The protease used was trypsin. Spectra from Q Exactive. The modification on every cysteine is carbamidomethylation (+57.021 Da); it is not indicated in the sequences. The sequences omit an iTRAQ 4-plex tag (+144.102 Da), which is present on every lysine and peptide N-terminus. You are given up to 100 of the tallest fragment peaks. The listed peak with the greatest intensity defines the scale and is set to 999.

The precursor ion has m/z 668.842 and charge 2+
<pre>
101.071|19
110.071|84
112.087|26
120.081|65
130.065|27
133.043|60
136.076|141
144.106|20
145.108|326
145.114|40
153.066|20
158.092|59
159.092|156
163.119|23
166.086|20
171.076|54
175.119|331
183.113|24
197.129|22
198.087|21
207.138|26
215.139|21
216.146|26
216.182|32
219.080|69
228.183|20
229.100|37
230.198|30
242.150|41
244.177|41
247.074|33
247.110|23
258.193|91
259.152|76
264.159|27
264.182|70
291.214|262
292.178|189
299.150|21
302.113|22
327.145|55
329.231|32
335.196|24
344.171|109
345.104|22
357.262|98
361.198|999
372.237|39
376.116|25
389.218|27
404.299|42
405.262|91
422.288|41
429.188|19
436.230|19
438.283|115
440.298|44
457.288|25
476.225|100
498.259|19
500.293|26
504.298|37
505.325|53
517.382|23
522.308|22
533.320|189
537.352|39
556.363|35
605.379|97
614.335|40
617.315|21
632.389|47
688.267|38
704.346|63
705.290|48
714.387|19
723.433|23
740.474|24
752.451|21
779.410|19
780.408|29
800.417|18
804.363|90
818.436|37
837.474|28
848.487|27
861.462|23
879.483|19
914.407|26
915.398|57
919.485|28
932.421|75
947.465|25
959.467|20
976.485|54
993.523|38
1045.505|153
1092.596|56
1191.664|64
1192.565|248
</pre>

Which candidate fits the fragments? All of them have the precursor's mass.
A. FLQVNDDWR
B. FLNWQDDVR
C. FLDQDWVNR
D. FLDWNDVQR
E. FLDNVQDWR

Candidate A.

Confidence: 0.99
What each peak is:
| m/z | ion |
|---|---|
| 175.119 | y1 +R |
| 361.198 | y2 +W |
| 476.225 | y3 +D |
| 705.290 | y5 +ND |
| 804.363 | y6 +V |
| 932.421 | y7 +Q |
| 1045.505 | y8 +L |
| 292.178 | b1 +F |
| 405.262 | b2 +L |
| 533.320 | b3 +Q |
| 632.389 | b4 +V |
| 861.462 | b6 +ND |
| 976.485 | b7 +D |
| 158.092 | y1-NH3 |
| 344.171 | y2-NH3 |
| 688.267 | y5-NH3 |
| 914.407 | y7-H2O |
| 915.398 | y7-NH3 |
| 959.467 | b7-NH3 |
| 264.182 | a1 |
| 505.325 | a3 |
| 242.150 | LQ internal |
| 302.113 | DW internal |
| 345.104 | NDD internal |
| 101.071 | imm Q |
| 112.087 | imm R-NH3 |
| 120.081 | imm F |
| 159.092 | imm W |
| 145.108 | whole tag |